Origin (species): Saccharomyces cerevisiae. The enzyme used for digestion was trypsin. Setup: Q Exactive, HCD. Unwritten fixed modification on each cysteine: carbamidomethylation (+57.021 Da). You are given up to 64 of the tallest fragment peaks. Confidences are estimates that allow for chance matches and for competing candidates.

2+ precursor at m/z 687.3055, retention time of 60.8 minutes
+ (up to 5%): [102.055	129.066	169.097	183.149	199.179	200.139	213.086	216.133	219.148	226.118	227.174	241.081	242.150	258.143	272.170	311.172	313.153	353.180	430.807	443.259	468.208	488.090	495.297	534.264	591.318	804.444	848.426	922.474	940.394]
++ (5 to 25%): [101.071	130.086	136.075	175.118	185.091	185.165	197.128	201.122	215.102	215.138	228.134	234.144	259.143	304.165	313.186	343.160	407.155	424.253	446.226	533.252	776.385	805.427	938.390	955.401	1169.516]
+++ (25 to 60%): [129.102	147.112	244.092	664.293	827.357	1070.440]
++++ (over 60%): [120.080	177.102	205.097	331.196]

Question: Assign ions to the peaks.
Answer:
- 147.112: y1 +K
- 234.144: y2 +S
- 331.196: y3 +P
- 446.226: y4 +D
- 533.252: y5 +S
- 664.293: y6 +M
- 827.357: y7 +Y
- 1070.440: y9 +DQ
- 1169.516: y10 +V
- 205.097: b2 +GF
- 304.165: b3 +V
- 129.102: y1-H2O
- 130.086: y1-NH3
- 216.133: y2-H2O
- 313.186: y3-H2O
- 938.390: y8-NH3
- 177.102: a2
- 185.091: PS internal
- 213.086: DP internal
- 215.102: VD internal
- 244.092: DQ internal
- 343.160: VDQ internal
- 407.155: DQY internal
- 101.071: imm Q
- 120.080: imm F
- 136.075: imm Y

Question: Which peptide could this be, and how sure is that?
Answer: {"GFVDQYMSDPSK": 0.99}

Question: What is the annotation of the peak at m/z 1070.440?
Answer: That peak, m/z 1070.440, is y9: the last 9 residues (DQYMSDPSK), charge 1+.

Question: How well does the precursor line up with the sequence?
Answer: m/z (calc) = 687.3057; error = -0.3 ppm.

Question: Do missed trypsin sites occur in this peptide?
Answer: Count: 0.